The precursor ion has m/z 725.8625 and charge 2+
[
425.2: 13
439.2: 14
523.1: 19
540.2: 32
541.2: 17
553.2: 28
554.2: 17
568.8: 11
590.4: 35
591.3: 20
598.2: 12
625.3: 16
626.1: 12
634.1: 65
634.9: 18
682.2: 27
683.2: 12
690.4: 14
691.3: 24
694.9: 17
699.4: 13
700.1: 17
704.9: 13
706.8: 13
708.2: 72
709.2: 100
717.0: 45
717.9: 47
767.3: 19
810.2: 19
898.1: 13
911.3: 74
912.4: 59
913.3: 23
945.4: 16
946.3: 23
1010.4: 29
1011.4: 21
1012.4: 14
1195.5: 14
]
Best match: ALAGQVTQENYEK [0.99]
Chemical formula: C62H99N17O23 | Precursor mass error: +0.3 ppm | Bonds covered: 9 of 12 | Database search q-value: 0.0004 | Measured neutral mass: 1449.710 Da
Annotation: 439.2: y3 +YEK; 553.2: y4 +N; 682.2: y5 +E; 810.2: y6 +Q; 911.3: y7 +T; 1010.4: y8 +V; 1195.5: y10 +GQ; 598.2: y10++; 634.1: y11++ +A; 690.4: y12++ +L; 540.2: b6; 717.0: prec-H2O++; 683.2: y5 iso1; 1011.4: y8 iso1

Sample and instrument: Digestion of the proteins employed trypsin. Acquired with CID fragmentation. Expect fragment mass errors of up to 0.5 m/z.